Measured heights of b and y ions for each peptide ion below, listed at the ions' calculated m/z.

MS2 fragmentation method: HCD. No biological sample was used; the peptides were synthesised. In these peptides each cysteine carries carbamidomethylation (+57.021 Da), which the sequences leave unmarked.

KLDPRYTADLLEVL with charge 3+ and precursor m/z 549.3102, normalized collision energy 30
132.102 [46] (y1) | 231.170 [31] (y2) | 242.186 [2] (b2) | 357.213 [19] (b3)
360.213 [1] (y3) | 530.775 [17] (b9(2+)) | 587.317 [45] (b10(2+)) | 643.859 [52] (b11(2+))
645.359 [3] (y11(2+)) | 702.872 [2] (y12(2+)) | 708.380 [100] (b12(2+)) | 757.914 [15] (b13(2+))
759.414 [2] (y13(2+)) | 1060.542 [7] (b9) | 1173.626 [5] (b10) | 1286.710 [1] (b11)

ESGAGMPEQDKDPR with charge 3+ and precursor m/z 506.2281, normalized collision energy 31
175.119 [4] (y1) | 217.082 [2] (b2) | 272.172 [100] (y2) | 492.741 [9] (y8(2+))
586.772 [4] (y10(2+)) | 758.379 [1] (y6) | 984.474 [4] (y8)

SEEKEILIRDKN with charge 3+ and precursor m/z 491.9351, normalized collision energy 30
133.061 [100] (y1) | 217.082 [67] (b2) | 261.156 [11] (y2) | 379.730 [11] (y6(2+))
436.272 [11] (y7(2+)) | 500.793 [11] (y8(2+)) | 532.284 [17] (y4) | 564.840 [39] (y9(2+))
603.262 [17] (b5) | 607.325 [17] (b10(2+)) | 629.362 [83] (y10(2+)) | 645.368 [28] (y5)
671.372 [33] (b11(2+)) | 716.346 [33] (b6) | 758.452 [28] (y6) | 871.536 [11] (y7)
1000.579 [11] (y8)

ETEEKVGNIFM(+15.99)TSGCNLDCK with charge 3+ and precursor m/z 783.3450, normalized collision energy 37
147.113 [21] (y1) | 231.098 [9] (b2) | 307.143 [100] (y2) | 360.140 [7] (b3)
422.170 [52] (y3) | 535.254 [19] (y4) | 617.278 [7] (b5) | 649.297 [25] (y5)
698.327 [36] (b12(2+)) | 716.346 [17] (b6) | 809.328 [9] (y6) | 866.349 [47] (y7)
887.411 [15] (b8) | 953.382 [47] (y8) | 1000.495 [16] (b9) | 1054.429 [42] (y9)
1201.465 [14] (y10)